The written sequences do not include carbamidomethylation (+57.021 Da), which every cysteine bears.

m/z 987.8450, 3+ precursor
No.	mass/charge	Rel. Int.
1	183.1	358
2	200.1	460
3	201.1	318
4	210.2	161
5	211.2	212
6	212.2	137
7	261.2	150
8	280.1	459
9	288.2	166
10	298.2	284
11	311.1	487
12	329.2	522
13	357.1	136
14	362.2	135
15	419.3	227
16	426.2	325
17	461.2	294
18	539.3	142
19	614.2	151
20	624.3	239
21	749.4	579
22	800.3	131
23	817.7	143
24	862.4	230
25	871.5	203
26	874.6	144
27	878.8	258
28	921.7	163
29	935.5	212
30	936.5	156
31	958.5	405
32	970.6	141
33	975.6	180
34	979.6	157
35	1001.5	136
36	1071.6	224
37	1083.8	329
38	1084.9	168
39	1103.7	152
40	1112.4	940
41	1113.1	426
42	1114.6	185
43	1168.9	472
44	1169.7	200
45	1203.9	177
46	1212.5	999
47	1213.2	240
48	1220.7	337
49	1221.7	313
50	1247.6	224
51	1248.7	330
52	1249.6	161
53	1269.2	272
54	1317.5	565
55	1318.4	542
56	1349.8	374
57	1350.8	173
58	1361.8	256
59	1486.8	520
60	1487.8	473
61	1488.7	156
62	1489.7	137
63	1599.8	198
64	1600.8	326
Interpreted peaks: y2 at 288.2, y7 at 935.5, y10 at 1220.7, y11 at 1349.8, y12 at 1486.8, y13 at 1599.8, y13++ at 800.3, y15++ at 921.7, y18++ at 1083.8, y19++ at 1112.4, y20++ at 1168.9, y23++ at 1317.5, y23+++ at 878.8, b3 at 329.2, b4 at 426.2, b5 at 539.3, b16++ at 871.5, b2-H2O at 183.1, b3-H2O at 311.1, b16-H2O++ at 862.4, a10 at 979.6, y21++ or b22++ at 1212.5, y7 iso1 at 936.5, y10 iso1 at 1221.7, y11 iso1 at 1350.8, y12 iso1 at 1487.8
Leading candidate: [+27.9949]-DGQPLSLGPNIEIIHEGLDYYALHIR (confidence 75%)
Observed mass: 2960.513 Da

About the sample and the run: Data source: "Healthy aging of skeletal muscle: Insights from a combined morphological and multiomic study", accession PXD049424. organism=Homo sapiens. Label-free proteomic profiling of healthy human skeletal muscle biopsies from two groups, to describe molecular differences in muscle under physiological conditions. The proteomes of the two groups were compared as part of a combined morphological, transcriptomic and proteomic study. Sample details: material: skeletal muscle biopsy; clinical group: healthy (no neuromuscular disorder); extract: whole tissue protein lysate, tryptic digest. The protein sample was treated with trypsin for digestion. Spectra were acquired by HCD fragmentation; the instrument was Orbitrap Fusion Lumos. The fragment scans are low resolution (about ±0.5 m/z).